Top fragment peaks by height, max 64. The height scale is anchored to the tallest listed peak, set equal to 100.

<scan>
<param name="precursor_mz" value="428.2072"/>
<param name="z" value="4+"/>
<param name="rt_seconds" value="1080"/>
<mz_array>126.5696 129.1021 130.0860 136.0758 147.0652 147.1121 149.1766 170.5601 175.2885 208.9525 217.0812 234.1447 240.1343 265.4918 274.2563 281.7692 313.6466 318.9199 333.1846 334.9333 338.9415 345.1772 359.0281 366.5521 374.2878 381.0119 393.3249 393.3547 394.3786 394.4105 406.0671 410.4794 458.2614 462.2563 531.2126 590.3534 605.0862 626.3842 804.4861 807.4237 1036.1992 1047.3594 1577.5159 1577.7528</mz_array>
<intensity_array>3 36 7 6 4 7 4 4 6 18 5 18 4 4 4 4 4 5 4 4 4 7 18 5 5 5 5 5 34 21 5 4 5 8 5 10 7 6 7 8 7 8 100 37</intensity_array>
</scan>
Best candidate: TKEVSDDESEKVESK (0.90)
Modified residues: none | Calculated mass: 1708.8003 Da | Mass error: -0.4 ppm | Matched intensity: 21% | Cleavages seen: 5 of 14 | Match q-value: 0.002 | Observed mass: 1708.800 Da | Order taken from the database: T1-V4, S5-E10, V12-E13
Peak labels: {"129.1021": "y1-18", "130.0860": "y1-17", "147.1121": "y1", "234.1447": "y2", "345.1772": "y3-18", "458.2614": "b4", "462.2563": "y4", "590.3534": "y5"}

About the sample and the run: The sample was taken from Schistosoma mansoni. Conditions of this sample: material: esophageal fragment of adult worm; time: adult, 45 days after mouse infection. The protein sample was treated with trypsin for digestion. MS instrument: Q Exactive HF.